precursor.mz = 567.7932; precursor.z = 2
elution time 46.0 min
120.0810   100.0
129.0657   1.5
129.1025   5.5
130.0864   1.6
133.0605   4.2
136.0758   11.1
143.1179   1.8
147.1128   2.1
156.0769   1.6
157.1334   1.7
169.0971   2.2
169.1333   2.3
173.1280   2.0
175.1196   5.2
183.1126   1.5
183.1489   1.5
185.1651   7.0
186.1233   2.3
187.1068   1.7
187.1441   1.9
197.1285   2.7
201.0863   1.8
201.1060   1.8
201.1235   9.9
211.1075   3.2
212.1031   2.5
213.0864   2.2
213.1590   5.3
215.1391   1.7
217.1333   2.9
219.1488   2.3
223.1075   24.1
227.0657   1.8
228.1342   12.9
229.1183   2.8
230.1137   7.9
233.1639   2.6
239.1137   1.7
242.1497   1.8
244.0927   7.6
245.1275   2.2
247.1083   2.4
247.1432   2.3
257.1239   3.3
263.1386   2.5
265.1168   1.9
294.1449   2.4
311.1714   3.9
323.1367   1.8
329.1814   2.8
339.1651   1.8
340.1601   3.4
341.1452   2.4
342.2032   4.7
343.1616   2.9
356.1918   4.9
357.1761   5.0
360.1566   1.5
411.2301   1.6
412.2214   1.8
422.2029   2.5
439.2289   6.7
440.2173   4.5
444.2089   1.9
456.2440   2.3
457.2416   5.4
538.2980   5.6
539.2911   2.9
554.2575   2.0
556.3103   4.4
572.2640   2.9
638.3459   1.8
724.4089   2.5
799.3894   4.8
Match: VQQTVQDLFG
Probability: 99%
Modifications: none | Precursor mass error: +0.1 ppm | Bond coverage: 6 of 9 | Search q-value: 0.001 | Protein: Stress-70 protein, mitochondrial (Hspa9, P38647) | Taxon: Mus musculus | Order taken from the database: V1-Q2, Q6-D7, F9-G10
Peaks accounted for: {"imm(F)": 120.08, "y2": 223.11, "b2": 228.13, "internal TV": 201.12, "internal QT": 230.11, "internal QD": 244.09, "b4-H2O": 439.23, "b5-H2O": 538.30, "b4": 457.24, "internal QDL": 357.18, "b3": 356.19, "b7": 799.39, "b4-NH3": 440.22, "b5": 556.31, "internal QTV-H2O": 311.17, "internal QQ": 257.12, "b2-NH3": 211.11, "b5-NH3": 539.29, "internal VQD": 343.16, "internal DL": 229.12, "internal QTV": 329.18, "internal QT-H2O": 212.10, "internal VQDL": 456.24, "internal TV-CO": 173.13, "internal TVQD": 444.21, "b3-NH3": 339.17, "internal TV-H2O": 183.11}

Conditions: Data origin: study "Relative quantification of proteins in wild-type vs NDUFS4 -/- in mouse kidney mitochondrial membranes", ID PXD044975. organism=Mus musculus. The study examines how loss of complex I subunit NDUFS4, in a mouse model of Leigh syndrome, affects complex I structure, assembly and function. This dataset gives label-free relative quantification of proteins in kidney mitochondrial membranes from wild-type and ndufs4 knockout littermates, with repeated injections of one sample per genotype. Cleavage enzyme: trypsin. Fragmentation: HCD; instrument: Q Exactive HF.